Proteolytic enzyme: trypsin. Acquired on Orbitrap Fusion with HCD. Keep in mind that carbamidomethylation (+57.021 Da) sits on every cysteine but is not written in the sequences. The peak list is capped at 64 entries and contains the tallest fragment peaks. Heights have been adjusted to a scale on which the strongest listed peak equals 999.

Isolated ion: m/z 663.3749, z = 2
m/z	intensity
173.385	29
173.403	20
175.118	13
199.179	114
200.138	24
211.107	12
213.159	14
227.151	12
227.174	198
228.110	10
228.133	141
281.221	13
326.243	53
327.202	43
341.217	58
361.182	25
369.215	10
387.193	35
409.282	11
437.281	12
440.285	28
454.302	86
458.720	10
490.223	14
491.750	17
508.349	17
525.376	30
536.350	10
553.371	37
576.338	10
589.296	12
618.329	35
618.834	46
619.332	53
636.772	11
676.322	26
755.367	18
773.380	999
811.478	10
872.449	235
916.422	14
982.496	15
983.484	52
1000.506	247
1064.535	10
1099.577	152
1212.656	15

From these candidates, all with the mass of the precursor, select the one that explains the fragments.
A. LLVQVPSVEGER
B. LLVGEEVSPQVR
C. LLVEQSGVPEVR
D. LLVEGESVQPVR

A, i.e. LLVQVPSVEGER. Compare the matched b and y ions: 15 for A, 6 for B, 6 for C and 6 for D.

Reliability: 0.99
Marked peaks: 773.380: y7+; 1000.506: y9+; 872.449: y8+; 227.174: b2+; 1099.577: y10+; 228.133: internal VQ; 199.179: a2+; 454.302: b4+; 341.217: internal LVQ; 326.243: b3+; 983.484: y9-NH3+; 327.202: internal VQV; 553.371: b5+; 387.193: y7++; 525.376: a5+; 440.285: internal LVQV; 676.322: y6+; 361.182: y3+; 200.138: internal VQ-CO; 755.367: y7-H2O+; 491.750: y9-H2O++; 982.496: y9-H2O+; 1212.656: y11+; 213.159: internal LV; 490.223: y4+; 175.118: y1+; 589.296: y5+; 437.281: b4-NH3+; 536.350: b5-NH3+